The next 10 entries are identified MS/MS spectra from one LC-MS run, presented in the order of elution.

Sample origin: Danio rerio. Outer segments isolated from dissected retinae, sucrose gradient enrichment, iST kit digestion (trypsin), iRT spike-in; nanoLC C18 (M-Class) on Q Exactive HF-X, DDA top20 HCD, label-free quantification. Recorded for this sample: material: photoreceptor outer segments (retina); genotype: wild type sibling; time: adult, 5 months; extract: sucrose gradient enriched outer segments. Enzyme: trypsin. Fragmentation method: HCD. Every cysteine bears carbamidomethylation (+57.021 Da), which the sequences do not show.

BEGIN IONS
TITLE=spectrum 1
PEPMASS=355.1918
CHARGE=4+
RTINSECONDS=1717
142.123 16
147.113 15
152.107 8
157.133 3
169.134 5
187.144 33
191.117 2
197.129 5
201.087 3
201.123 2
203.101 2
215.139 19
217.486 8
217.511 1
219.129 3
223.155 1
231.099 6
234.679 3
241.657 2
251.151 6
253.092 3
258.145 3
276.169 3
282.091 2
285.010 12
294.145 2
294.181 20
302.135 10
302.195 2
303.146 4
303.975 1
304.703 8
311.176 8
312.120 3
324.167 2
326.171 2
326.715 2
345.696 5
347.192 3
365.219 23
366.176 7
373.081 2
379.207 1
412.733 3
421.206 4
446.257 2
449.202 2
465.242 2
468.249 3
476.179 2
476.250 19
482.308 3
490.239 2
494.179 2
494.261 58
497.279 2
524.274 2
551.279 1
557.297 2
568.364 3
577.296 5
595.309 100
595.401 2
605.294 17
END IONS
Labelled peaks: 147.113: y1, 347.192: y3, 446.257: y4, 412.733: y7^2, 251.151: b2, 366.176: b3, 465.242: b4, 258.145: y2-18, 557.297: y5-17, 468.249: y8-18^2, 223.155: a2
ID: LHDVELHQVAEK
Confidence in the match: 90%
Neutral mass: 1416.738 Da | Stretches of unproven order: L1-H2, L6-Q8, A10-E11

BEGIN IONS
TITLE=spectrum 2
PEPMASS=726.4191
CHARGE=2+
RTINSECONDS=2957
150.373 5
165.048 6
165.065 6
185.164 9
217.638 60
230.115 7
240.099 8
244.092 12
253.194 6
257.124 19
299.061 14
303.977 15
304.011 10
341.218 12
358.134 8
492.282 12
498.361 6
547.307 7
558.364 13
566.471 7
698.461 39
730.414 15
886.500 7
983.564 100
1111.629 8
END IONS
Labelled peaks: 730.414: y8, 886.500: y10, 983.564: y11, 492.282: y11^2, 1111.629: y12, 341.218: b3, 547.307: y12-18^2, 185.164: a2, 257.124: int QQ
ID: VLQQPGVTAAGVGVR
Confidence in the match: 90%
Neutral mass: 1450.824 Da | Stretches of unproven order: V1-Q3, G6-V7, T8-R15

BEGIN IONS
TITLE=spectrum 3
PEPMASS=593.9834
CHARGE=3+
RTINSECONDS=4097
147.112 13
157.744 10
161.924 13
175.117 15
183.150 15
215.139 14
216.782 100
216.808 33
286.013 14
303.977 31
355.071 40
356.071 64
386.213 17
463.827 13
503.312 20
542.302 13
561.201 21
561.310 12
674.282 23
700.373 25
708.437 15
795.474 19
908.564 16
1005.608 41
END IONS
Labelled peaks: 147.112: y1, 708.437: y6, 795.474: y7, 908.564: y8, 1005.608: y9, 503.312: y9^2, 561.201: b6, 674.282: b7
ID: SM[Oxidation]GDPGITPLSPTHILK
Confidence in the match: 90%
Neutral mass: 1778.928 Da | Stretches of unproven order: S1-G6, P12-L16

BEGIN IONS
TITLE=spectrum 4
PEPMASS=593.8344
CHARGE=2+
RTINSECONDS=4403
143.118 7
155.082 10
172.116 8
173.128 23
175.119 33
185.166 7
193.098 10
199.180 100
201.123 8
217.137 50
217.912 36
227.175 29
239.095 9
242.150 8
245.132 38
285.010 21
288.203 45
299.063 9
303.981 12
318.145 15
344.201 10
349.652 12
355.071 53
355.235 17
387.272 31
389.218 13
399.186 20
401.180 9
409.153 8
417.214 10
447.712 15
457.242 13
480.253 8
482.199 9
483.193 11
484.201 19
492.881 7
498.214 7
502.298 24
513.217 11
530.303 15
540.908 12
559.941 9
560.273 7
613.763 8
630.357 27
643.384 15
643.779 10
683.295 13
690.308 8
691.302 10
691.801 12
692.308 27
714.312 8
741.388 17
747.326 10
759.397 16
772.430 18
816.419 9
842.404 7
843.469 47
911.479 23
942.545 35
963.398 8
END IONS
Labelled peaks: 175.119: y1, 288.203: y2, 530.303: y4, 643.384: y5, 772.430: y6, 843.469: y7, 942.545: y8, 245.132: b2, 344.201: b3, 217.137: a2
ID: MLVAELNQLR
Confidence in the match: 99%
Neutral mass: 1185.654 Da | Stretches of unproven order: M1-L2, N7-Q8

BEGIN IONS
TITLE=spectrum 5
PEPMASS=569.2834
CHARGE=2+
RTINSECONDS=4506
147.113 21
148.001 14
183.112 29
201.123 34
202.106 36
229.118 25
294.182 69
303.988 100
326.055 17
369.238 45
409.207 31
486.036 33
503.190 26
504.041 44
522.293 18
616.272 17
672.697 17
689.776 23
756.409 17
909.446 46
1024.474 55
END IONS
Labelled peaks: 147.113: y1, 294.182: y2, 409.207: y3, 522.293: y4, 909.446: y7, 1024.474: y8, 229.118: b2, 503.190: b4, 616.272: b5, 201.123: a2
ID: IDCNLLDFK
Confidence in the match: 99%
Neutral mass: 1136.552 Da | Stretches of unproven order: C3-N4

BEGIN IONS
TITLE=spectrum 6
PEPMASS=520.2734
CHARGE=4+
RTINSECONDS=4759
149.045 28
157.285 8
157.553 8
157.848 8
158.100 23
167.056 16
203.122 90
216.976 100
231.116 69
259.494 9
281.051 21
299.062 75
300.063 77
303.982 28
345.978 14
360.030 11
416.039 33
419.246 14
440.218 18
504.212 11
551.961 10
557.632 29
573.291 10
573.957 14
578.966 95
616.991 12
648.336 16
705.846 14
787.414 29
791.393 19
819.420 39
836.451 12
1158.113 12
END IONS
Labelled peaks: 419.246: y3, 648.336: y10^2, 705.846: y11^2, 819.420: y14^2, 578.966: y15^3, 231.116: b2, 787.414: y14-64^2, 203.122: a2, 440.218: int PGGID
ID: MVIPGGIDIHTHLQM[Oxidation]PFR
Confidence in the match: 90%
Neutral mass: 2077.064 Da | Stretches of unproven order: M1-V2, G5-I7, I9-M15, P16-R18

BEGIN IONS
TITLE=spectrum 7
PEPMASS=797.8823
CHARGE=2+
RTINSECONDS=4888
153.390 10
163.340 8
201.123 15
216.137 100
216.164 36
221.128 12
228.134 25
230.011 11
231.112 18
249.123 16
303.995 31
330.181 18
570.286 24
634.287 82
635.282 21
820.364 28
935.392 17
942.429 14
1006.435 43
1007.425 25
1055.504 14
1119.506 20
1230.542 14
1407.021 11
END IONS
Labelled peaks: 634.287: y6, 820.364: y7, 935.392: y8, 1006.435: y9, 1119.506: y10, 249.123: b2, 201.123: y2-17, 570.286: y6-64, 942.429: y9-64, 1230.542: y11-17, 231.112: b2-18, 330.181: b3-18, 221.128: a2, 228.134: int VQ
ID: FTVQLADWPGDM[Oxidation]AK
Confidence in the match: 90%
Neutral mass: 1593.750 Da | Stretches of unproven order: F1-T2, V3-Q4, P9-K14

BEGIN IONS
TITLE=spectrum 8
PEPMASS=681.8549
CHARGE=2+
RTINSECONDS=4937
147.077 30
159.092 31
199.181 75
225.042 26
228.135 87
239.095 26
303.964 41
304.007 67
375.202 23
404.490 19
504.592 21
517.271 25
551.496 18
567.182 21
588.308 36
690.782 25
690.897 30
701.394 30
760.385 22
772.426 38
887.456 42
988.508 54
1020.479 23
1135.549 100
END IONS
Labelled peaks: 517.271: y5, 588.308: y6, 701.394: y7, 772.426: y8, 887.456: y9, 228.135: b2, 375.202: b3, 988.508: b10
ID: INFTDALAAAEAR
Confidence in the match: 99%
Neutral mass: 1361.695 Da | Stretches of unproven order: I1-N2, E11-R13

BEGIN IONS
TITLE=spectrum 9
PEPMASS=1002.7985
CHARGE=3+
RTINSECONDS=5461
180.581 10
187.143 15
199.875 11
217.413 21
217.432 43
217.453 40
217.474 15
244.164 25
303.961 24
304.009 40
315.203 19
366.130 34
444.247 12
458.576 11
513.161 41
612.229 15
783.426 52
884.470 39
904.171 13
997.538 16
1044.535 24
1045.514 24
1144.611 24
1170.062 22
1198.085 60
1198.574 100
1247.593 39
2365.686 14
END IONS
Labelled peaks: 244.164: y2, 315.203: y3, 444.247: y4, 783.426: y7, 884.470: y8, 997.538: y9, 1144.611: y10, 1044.535: y18^2, 1198.085: y21^2, 1247.593: y22^2, 366.130: b3, 513.161: b4, 612.229: b5
ID: SDYM[Oxidation]VGSYGPRPDEYEFLTPLEEAPK
Confidence in the match: 90%
Neutral mass: 3005.374 Da | Stretches of unproven order: S1-Y3, G6-Y8, G9-E16, P20-E22, P25-K26

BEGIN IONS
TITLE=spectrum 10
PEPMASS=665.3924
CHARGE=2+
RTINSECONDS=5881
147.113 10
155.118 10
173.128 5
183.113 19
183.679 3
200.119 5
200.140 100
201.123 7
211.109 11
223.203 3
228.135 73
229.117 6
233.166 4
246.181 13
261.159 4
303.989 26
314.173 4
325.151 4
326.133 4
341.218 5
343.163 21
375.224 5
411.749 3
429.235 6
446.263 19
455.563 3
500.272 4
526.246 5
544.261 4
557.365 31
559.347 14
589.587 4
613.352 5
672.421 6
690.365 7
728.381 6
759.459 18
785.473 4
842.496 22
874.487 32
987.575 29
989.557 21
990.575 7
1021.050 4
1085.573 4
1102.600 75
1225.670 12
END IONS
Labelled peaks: 147.113: y1, 557.365: y5, 785.473: y7, 842.496: y8, 989.557: y9, 228.135: b3, 341.218: b4, 200.140: a3
ID: GAVLFGLDPSIIK
Confidence in the match: 99%
Neutral mass: 1328.770 Da | Stretches of unproven order: G1-V3, L7-D8, P9-I12
Further peaks fit a co-eluting peptide: NLDLDSIIAEVK, 2+, precursor 665.37. Ions: 246.181: y2, 343.163: b3, 375.224: y3, 446.263: y4, 559.347: y5, 759.459: y7, 874.487: y8, 987.575: y9, 1102.600: y10